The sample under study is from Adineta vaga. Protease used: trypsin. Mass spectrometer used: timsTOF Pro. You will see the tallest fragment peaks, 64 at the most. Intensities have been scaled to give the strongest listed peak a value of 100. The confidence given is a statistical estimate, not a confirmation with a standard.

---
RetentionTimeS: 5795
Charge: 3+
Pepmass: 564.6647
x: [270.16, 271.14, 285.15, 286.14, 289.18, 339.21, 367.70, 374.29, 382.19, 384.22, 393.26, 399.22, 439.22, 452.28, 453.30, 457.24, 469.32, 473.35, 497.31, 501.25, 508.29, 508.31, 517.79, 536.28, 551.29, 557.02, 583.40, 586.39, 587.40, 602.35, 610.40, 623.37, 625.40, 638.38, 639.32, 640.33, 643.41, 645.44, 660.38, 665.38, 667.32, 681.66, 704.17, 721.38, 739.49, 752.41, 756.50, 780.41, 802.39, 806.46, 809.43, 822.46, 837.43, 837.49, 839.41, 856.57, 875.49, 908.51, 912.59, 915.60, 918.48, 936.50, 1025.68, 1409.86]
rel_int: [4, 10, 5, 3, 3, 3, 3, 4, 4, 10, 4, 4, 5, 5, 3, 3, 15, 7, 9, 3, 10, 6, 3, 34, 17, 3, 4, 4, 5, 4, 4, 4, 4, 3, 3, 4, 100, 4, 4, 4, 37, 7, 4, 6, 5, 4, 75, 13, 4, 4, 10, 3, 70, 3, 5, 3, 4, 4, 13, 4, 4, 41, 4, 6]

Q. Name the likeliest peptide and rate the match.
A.
1) DGILHMLGVIGNVLIK [almost certain, 99%]

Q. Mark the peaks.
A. 271.14 is int GNV; 285.15 is int IGN; 286.14 is b_3; 382.19 is int LHM; 384.22 is int VIGN; 508.29 is a_5; 536.28 is b_5; 586.39 is y_5; 643.41 is y_6; 667.32 is b_6; 752.41 is a_7; 756.50 is y_7; 780.41 is b_7; 809.43 is a_8; 837.43 is b_8; 908.51 is a_9; 912.59 is y_9; 936.50 is b_9; 1025.68 is y_10